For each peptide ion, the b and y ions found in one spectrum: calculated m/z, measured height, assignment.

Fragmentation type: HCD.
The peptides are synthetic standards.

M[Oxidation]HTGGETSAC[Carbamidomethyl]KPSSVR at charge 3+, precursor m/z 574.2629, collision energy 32
175.119  60 = y1
273.156  50 = y5++
285.102  310 = b2
337.203  40 = y6++
361.219  10 = y3
386.149  60 = b3
417.219  50 = y7++
448.251  40 = y4
452.737  40 = y8++
496.253  40 = y9++
500.192  10 = b5
545.304  999 = y5
546.777  100 = y10++
611.298  20 = y11++
629.235  50 = b6
639.809  50 = y12++
668.320  340 = y13++
673.399  140 = y6
718.844  579 = y14++
730.282  30 = b7
787.373  70 = y15++
817.315  30 = b8
833.430  160 = y7
888.352  50 = b9
904.467  60 = y8
991.499  60 = y9
1048.382  70 = b10
1092.547  30 = y10

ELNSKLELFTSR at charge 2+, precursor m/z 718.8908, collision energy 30
175.119  70 = y1
243.134  110 = b2
262.151  120 = y2
363.199  310 = y3
497.290  40 = y8++
510.267  440 = y4
540.806  50 = y9++
572.304  150 = b5
597.828  330 = y10++
623.351  470 = y5
654.370  110 = y11++
685.388  90 = b6
752.394  879 = y6
814.430  40 = b7
865.478  999 = y7
1194.648  320 = y10

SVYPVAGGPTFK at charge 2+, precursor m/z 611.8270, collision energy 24
187.108  200 = b2
350.171  190 = b3
437.245  779 = y9++
447.224  20 = b4
492.282  10 = y4
518.777  999 = y10++
546.292  10 = b5
549.303  20 = y5
606.325  120 = y6
617.329  20 = b6
677.362  170 = y7
776.430  90 = y8
873.483  989 = y9
1036.546  200 = y10

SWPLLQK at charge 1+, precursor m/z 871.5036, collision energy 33
147.113  40 = y1
274.119  320 = b2
275.171  170 = y2
371.171  230 = b3
388.255  300 = y3
484.255  140 = b4
501.340  40 = y4
597.340  70 = b5
598.392  999 = y5
725.398  20 = b6
784.472  20 = y6

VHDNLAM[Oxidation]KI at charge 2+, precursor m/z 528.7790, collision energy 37
132.102  60 = y1
237.135  999 = b2
260.197  430 = y2
325.666  10 = b6++
352.162  210 = b3
407.232  180 = y3
466.204  210 = b4
478.269  120 = y4
479.245  280 = y8++
579.289  320 = b5
591.353  50 = y5
650.326  350 = b6
705.396  80 = y6
797.361  60 = b7
820.423  150 = y7
925.456  10 = b8
957.482  20 = y8

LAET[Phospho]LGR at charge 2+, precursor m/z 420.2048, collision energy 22
175.119  20 = y1
185.128  789 = b2
232.140  150 = y2
314.171  170 = b3
328.144  30 = y5++
363.663  110 = y6++
526.238  200 = y4
655.281  729 = y5
726.318  999 = y6

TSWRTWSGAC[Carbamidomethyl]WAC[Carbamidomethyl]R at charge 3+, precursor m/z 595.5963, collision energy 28
175.119  120 = y1
189.087  220 = b2
296.637  70 = y4++
335.150  190 = y2
376.652  360 = y5++
406.187  699 = y3
409.701  30 = b6++
412.171  30 = y6++
440.681  10 = y7++
453.217  30 = b7++
481.728  80 = b8++
484.197  30 = y8++
517.246  60 = b9++
531.267  60 = b4
577.237  10 = y9++
592.266  999 = y4
597.261  30 = b10++
632.315  60 = b5
705.811  140 = y11++
752.297  689 = y5
798.851  879 = y12++
818.394  120 = b6
823.334  120 = y6
842.367  290 = y13++
880.355  230 = y7
905.426  110 = b7
962.448  190 = b8
967.387  150 = y8
1033.485  320 = b9
1193.516  90 = b10

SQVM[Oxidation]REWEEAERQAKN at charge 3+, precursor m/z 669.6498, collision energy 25
133.061  599 = y1
216.098  400 = b2
261.156  100 = y2
408.720  100 = y7++
473.241  200 = y8++
531.737  200 = b8++
596.259  200 = b9++
747.345  100 = b6
838.378  300 = b13++
873.897  899 = b14++
896.426  400 = y14++
933.425  100 = b7
937.944  999 = b15++

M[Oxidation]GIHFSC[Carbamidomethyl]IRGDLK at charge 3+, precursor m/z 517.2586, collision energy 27
147.113  80 = y1
205.064  30 = b2
260.197  460 = y2
318.148  60 = b3
455.207  30 = b4
474.750  20 = y8++
548.284  60 = y9++
602.276  10 = b5
616.814  180 = y10++
645.790  999 = b11++
673.356  10 = y11++
689.308  20 = b6
701.867  30 = y12++
702.332  100 = b12++

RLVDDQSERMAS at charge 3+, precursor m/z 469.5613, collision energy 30
106.050  819 = y1
177.087  140 = y2
270.192  260 = b2
300.161  40 = b5++
369.261  549 = b3
407.706  20 = b7++
464.229  240 = y4
484.288  789 = b4
550.278  719 = b9++
593.271  539 = y5
599.315  829 = b5
615.798  340 = b10++
651.317  340 = b11++
680.303  999 = y6
727.373  190 = b6
808.362  30 = y7

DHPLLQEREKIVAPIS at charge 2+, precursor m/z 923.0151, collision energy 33
110.071  50 = imm H
219.134  60 = y2
253.093  999 = b2
316.187  470 = y3
350.146  70 = b3
387.224  140 = y4
463.230  80 = b4
576.314  50 = b5
623.831  130 = b10++
680.373  100 = b11++
704.373  20 = b6
729.907  100 = b12++
765.425  170 = b13++
796.972  120 = y14++
813.952  40 = b14++
833.415  10 = b7
856.514  70 = y8
865.502  70 = y15++
870.494  60 = b15++
1012.615  30 = y9
1141.658  20 = y10
1246.654  30 = b10
1269.716  40 = y11
1359.738  30 = b11
1382.800  30 = y12
1458.806  40 = b12
1529.844  30 = b13
1592.937  10 = y14

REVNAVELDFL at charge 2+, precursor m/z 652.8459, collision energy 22
132.102  107 = y1
279.170  344 = y2
335.188  54 = b6++
385.219  32 = b3
394.197  75 = y3
399.709  118 = b7++
456.251  118 = b8++
507.281  54 = y4
513.764  408 = b9++
570.299  75 = b5
587.299  215 = b10++
636.324  86 = y5
669.368  387 = b6
798.410  387 = b7
911.495  258 = b8
1026.521  999 = b9
1173.590  97 = b10

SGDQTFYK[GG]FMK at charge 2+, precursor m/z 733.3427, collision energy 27
145.061  110 = b2
147.113  300 = y1
260.088  340 = b3
278.153  240 = y2
388.146  220 = b4
425.222  420 = y3
489.194  190 = b5
603.802  80 = y8++
636.262  70 = b6
661.316  140 = y9++
667.360  440 = y4
689.827  100 = y10++
799.326  70 = b7
830.423  849 = y5
977.491  999 = y6
1041.464  110 = b8
1078.539  989 = y7
1188.532  80 = b9
1206.598  100 = y8
1319.573  70 = b10

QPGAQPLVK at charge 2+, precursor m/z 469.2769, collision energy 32
147.113  569 = y1
226.119  20 = b2
246.181  420 = y2
354.177  160 = b4
359.265  70 = y3
405.248  120 = y8++
456.318  999 = y4
584.377  140 = y5
655.414  60 = y6
712.435  659 = y7
809.488  30 = y8